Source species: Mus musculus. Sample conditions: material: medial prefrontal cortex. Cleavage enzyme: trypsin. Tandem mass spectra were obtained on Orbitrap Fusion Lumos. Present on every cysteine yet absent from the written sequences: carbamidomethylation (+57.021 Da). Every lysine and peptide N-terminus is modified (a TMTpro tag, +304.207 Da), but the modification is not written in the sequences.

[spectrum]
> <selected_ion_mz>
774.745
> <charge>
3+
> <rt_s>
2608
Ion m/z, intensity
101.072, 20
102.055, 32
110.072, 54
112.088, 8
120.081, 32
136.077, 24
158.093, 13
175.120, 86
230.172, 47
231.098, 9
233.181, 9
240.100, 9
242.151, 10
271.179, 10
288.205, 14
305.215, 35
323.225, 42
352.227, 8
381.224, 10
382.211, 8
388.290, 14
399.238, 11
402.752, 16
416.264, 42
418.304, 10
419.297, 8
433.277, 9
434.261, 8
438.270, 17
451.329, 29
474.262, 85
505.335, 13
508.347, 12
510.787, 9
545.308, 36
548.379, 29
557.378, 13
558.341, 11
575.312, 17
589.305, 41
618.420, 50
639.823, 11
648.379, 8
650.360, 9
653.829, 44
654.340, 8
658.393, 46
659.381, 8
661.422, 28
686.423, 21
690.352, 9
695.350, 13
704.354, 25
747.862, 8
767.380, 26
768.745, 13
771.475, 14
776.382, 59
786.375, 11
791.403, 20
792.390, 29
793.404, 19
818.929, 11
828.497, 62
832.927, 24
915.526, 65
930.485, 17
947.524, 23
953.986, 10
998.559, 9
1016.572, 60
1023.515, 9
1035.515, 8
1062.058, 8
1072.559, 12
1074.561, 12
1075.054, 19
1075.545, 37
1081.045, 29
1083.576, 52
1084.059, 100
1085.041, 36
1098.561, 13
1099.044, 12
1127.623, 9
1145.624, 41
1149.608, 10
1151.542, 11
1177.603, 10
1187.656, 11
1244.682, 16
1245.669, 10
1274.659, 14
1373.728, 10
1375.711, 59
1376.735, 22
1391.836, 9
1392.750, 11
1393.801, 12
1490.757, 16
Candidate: RLEEDTEETSGLLEQLR, probability 98%
Modifications: only the fixed ones | Formula: C91[13C]7H165N25[15N]2O37 | Monoisotopic mass: 2321.2035 Da | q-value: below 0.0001 | From protein: Golgin subfamily A member 3 (Golga3, P55937) | Measured neutral mass: 2321.213 Da | Residues whose order the peaks leave open: R1-E3
Assignments:
mz,ion
101.072,immonium Q
102.055,immonium E
112.088,immonium R-NH3
158.093,y1-NH3
175.120,y1
231.098,internal TE
242.151,internal QL
271.179,y2-NH3
288.205,y2
305.215,cleaved tag
352.227,b3++
399.238,y3-NH3
416.264,y3
474.262,b5++
545.308,y4
557.378,b2-NH3
589.305,b7++
653.829,b8++
658.393,y5
686.423,b3-NH3
695.350,b9-H2O++
704.354,b9++
747.862,b10++
767.380,b11-H2O++
768.745,precursor-H2O+++
771.475,y6
776.382,b11++
828.497,y7
832.927,b12++
915.526,y8
930.485,b5-NH3
947.524,b5
953.986,b14++
998.559,y9-H2O
1016.572,y9
1074.561,b16++
1075.054,b16++ isotope
1127.623,y10-H2O
1145.624,y10
1149.608,a7
1177.603,b7
1274.659,y11
1375.711,y12
1490.757,y13